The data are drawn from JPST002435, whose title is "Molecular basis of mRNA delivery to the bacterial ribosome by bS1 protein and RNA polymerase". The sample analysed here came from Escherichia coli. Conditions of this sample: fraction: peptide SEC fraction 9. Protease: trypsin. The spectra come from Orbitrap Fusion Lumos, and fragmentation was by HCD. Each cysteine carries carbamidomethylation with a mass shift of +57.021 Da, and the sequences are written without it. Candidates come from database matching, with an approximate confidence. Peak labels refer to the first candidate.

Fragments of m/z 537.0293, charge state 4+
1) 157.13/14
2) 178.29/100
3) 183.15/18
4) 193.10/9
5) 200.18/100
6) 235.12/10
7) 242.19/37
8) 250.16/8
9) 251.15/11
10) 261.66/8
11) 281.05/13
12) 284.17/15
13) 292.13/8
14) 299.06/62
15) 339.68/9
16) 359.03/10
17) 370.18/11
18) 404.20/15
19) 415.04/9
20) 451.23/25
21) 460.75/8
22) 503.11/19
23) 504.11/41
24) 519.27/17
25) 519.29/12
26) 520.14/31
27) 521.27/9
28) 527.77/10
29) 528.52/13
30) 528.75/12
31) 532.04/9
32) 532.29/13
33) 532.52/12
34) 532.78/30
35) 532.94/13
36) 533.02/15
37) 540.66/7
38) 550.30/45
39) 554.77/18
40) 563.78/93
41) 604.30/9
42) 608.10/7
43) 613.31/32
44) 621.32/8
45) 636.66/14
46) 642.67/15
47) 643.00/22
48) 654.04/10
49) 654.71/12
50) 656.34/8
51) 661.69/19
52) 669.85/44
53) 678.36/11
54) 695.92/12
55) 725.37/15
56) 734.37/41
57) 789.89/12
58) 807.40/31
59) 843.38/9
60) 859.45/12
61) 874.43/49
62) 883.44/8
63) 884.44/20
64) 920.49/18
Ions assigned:
m/z 235.12: PH internal
m/z 251.15: b2
m/z 284.17: y2
m/z 339.68: b6++
m/z 404.20: b7++
m/z 451.23: b4
m/z 460.75: b8++
m/z 532.29: b5-H2O
m/z 532.52: precursor-H2O++++
m/z 532.78: precursor-NH3++++
m/z 533.02: precursor-NH3++++ 13C
m/z 550.30: b5
m/z 554.77: y9-H2O++
m/z 563.78: y9++
m/z 604.30: y10-H2O++
m/z 613.31: y10++
m/z 621.32: b16+++
m/z 669.85: y11++
m/z 678.36: b6
m/z 725.37: y12-H2O++
m/z 734.37: y12++
m/z 789.89: y13-NH3++
m/z 807.40: b7
m/z 920.49: b8
Peptide call: LHEAVQEIVPHLNEHDHK (99%)
Modifications: none | Chemical formula: C94H145N29O29 | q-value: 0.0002 | Taxon: Escherichia coli | Measured neutral mass: 2144.088 Da